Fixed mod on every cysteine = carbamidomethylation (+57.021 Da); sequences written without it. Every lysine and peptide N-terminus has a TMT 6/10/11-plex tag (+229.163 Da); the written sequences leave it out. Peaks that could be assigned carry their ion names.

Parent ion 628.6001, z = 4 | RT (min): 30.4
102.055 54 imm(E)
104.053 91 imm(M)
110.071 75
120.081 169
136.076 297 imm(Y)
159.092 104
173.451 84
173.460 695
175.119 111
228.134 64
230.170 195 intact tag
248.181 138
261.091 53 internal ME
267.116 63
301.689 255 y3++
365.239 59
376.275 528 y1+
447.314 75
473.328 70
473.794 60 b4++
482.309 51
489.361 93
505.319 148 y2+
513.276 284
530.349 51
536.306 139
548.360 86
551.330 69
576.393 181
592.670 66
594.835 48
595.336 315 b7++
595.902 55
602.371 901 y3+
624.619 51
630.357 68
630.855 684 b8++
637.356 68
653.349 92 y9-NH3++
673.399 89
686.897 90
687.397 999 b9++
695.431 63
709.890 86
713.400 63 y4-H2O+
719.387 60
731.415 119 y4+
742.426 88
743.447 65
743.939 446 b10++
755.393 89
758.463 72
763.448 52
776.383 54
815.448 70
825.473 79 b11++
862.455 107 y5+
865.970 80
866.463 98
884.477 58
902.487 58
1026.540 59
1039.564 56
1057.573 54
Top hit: KMIDAGDALIYMEPEK
P(correct): 0.99
Next best: nothing close
Molecular formula: C104[13C]12H190N21[15N]3O32S2; Theoretical neutral mass: 2510.3733 Da; Intensity explained: 56%; Backbone bonds with an ion: 10 of 15; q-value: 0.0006; Measured neutral mass: 2510.371 Da; Order taken from the database: K1-D4, A5-D7

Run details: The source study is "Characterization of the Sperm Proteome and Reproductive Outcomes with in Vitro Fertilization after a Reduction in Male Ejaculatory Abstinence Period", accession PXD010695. The sample was taken from Homo sapiens. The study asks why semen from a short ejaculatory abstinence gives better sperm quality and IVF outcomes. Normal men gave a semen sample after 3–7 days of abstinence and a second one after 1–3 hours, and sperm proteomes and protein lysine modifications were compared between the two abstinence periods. Sperm proteins digested with trypsin; label-free LC-MS/MS proteomics and analysis of lysine modifications (trimethyl, butyryl, propionyl, malonyl). Experimental condition: material: sperm from semen; clinical group: normal. Protease used: trypsin. The mass spectrometer used was Orbitrap Fusion, with HCD as the fragmentation method.